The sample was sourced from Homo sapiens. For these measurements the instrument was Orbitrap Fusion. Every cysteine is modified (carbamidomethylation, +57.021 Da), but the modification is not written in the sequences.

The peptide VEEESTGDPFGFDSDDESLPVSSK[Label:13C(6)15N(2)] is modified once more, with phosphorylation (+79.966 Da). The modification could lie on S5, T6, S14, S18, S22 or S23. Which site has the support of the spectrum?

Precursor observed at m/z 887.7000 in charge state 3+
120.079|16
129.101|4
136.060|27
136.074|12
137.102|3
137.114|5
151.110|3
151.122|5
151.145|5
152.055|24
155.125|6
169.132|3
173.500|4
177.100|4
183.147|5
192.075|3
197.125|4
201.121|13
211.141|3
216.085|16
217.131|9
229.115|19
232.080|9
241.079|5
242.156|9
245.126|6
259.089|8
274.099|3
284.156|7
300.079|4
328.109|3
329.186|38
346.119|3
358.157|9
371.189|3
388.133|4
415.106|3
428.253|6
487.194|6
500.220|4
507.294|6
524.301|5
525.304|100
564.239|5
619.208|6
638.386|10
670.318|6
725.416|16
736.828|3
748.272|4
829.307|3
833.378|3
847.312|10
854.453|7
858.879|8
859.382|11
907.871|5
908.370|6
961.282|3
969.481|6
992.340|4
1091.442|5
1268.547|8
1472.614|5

Take y7 at 725.416, y8 at 854.453 and y9 at 969.481: this evidence fits S14 and not S18. Fits S14, not T6: b8 at 847.312, y16++ at 907.871 and b10 at 1091.442. S14 accounts for y3 at 329.186, y5 at 525.304 and y7 at 725.416, which S22 cannot do. The peptide is VEEESTGDPFGFDS[Phospho]DDESLPVSSK[Label:13C(6)15N(2)], with the modification on S14.

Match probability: 99%
Annotation: 155.125: y1, 242.156: y2, 329.186: y3, 428.253: y4, 525.304: y5, 638.386: y6, 725.416: y7, 854.453: y8, 969.481: y9, 907.871: y16++, 229.115: b2, 358.157: b3, 487.194: b4, 847.312: b8, 1091.442: b10, 137.114: y1-H2O, 507.294: y5-H2O, 1268.547: y12-H3PO4, 736.828: y14-H3PO4++, 858.879: y16-H3PO4++, 829.307: b8-H2O, 201.121: a2, 169.132: int. PV-CO, 183.147: int. LP-CO, 197.125: int. PV, 211.141: int. LP, 217.131: int. PF-CO, 241.079: int. EE-H2O, 245.126: int. PF, 259.089: int. EE, 274.099: int. TGD, 284.156: int. PVS, 328.109: int. EES-H2O, 346.119: int. EES, 371.189: int. PVSS, 388.133: int. EEE, 564.239: int. PFGFD, 120.079: immonium F, 859.382: y16-H3PO4++ M+1, 908.370: y16++ M+1